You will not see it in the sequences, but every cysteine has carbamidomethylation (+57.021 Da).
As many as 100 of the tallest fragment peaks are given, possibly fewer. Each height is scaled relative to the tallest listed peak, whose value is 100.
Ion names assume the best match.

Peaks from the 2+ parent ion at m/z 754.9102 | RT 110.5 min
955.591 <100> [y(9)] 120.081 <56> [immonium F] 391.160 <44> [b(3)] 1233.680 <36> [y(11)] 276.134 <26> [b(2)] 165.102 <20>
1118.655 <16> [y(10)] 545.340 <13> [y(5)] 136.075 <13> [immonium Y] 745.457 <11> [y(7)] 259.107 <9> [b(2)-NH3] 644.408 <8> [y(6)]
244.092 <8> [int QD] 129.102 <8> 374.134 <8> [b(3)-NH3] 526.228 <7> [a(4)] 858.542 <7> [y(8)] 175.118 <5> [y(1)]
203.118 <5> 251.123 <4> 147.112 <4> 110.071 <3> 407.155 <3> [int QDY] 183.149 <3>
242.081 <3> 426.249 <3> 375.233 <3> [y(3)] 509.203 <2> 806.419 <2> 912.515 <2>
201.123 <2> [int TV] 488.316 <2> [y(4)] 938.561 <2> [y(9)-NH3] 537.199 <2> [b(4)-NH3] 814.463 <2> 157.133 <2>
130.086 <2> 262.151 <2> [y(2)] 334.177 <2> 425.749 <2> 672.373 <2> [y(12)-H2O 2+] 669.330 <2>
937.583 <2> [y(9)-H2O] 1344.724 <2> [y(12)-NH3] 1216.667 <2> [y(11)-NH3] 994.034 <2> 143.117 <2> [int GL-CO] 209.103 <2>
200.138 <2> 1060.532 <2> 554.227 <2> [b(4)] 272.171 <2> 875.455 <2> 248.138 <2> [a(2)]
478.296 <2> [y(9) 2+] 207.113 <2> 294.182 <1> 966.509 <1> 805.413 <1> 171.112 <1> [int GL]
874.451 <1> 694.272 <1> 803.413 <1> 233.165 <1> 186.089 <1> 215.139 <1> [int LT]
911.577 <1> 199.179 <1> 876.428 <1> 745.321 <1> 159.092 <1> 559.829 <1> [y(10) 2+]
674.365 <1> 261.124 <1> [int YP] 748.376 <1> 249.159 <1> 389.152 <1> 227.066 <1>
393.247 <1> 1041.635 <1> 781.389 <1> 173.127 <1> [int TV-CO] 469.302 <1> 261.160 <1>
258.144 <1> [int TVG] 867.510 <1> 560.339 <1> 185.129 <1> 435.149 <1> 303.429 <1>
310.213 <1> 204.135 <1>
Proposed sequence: FQDYPLTVGLLSR - 99%
Mods: none
Share of listed intensity explained: 77%
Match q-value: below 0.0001
Species: Bacillus atrophaeus
Neutral mass: 1507.806 Da

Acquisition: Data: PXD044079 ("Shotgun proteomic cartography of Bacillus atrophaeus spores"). The sample originates from Bacillus atrophaeus ATCC 9372. The sample: strain: ATCC 9372; material: spores; extract: SDS-PAGE single band, trypsin digest. The protease used was trypsin. Source instrument: Q Exactive HF.